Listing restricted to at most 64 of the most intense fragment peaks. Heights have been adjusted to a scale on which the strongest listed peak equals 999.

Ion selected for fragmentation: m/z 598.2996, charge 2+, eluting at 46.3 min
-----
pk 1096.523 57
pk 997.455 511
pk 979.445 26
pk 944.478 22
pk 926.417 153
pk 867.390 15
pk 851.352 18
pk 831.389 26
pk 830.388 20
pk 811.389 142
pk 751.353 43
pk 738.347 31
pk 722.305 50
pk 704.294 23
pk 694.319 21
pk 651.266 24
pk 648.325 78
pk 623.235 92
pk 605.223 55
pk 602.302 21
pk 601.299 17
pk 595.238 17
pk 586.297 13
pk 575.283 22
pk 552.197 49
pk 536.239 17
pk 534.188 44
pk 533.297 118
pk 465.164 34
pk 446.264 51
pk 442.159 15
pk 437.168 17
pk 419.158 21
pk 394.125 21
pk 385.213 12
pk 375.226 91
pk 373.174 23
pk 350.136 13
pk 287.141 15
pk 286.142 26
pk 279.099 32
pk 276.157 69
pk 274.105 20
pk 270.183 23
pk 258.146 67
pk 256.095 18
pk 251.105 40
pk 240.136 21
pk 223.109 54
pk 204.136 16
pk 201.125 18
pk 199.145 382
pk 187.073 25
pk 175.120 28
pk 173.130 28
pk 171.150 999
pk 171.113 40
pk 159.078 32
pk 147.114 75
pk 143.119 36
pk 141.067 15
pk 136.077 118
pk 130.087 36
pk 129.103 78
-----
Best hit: VVADYDSAVEK
Assignment confidence: 99%
Could also be: none found
Mods: none
Molecular formula: C52H82N12O20
Bonds covered: 10 of 10
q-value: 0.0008
Residues whose order the peaks leave open: none
Marked peaks:
-----
pk 1096.523 57 = y(10)
pk 997.455 511 = y(9)
pk 979.445 26 = y(9)-H2O
pk 944.478 22 = none
pk 926.417 153 = y(8)
pk 867.390 15 = none
pk 851.352 18 = none
pk 831.389 26 = none
pk 830.388 20 = none
pk 811.389 142 = y(7)
pk 751.353 43 = none
pk 738.347 31 = none
pk 722.305 50 = none
pk 704.294 23 = none
pk 694.319 21 = none
pk 651.266 24 = none
pk 648.325 78 = y(6)
pk 623.235 92 = none
pk 605.223 55 = none
pk 602.302 21 = none
pk 601.299 17 = none
pk 595.238 17 = none
pk 586.297 13 = none
pk 575.283 22 = none
pk 552.197 49 = none
pk 536.239 17 = none
pk 534.188 44 = none
pk 533.297 118 = y(5)
pk 465.164 34 = int. ADYD
pk 446.264 51 = y(4)
pk 442.159 15 = none
pk 437.168 17 = int. YDSA
pk 419.158 21 = none
pk 394.125 21 = int. DYD
pk 385.213 12 = b(4)
pk 375.226 91 = y(3)
pk 373.174 23 = int. DSAV
pk 350.136 13 = int. ADY
pk 287.141 15 = none
pk 286.142 26 = int. VAD
pk 279.099 32 = int. DY
pk 276.157 69 = y(2)
pk 274.105 20 = int. DSA
pk 270.183 23 = b(3)
pk 258.146 67 = y(2)-H2O
pk 256.095 18 = int. DSA-H2O
pk 251.105 40 = int. DY-CO
pk 240.136 21 = none
pk 223.109 54 = none
pk 204.136 16 = none
pk 201.125 18 = none
pk 199.145 382 = b(2)
pk 187.073 25 = int. AD
pk 175.120 28 = none
pk 173.130 28 = none
pk 171.150 999 = a(2)
pk 171.113 40 = int. VA
pk 159.078 32 = int. SA
pk 147.114 75 = y(1)
pk 143.119 36 = int. VA-CO
pk 141.067 15 = int. SA-H2O
pk 136.077 118 = Imm-Y
pk 130.087 36 = y(1)-NH3
pk 129.103 78 = y(1)-H2O
-----

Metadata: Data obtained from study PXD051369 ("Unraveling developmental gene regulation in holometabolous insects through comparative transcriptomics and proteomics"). The analysed material came from Bombyx mori. The protease here was trypsin. Measured on Orbitrap Exploris 480 (HCD).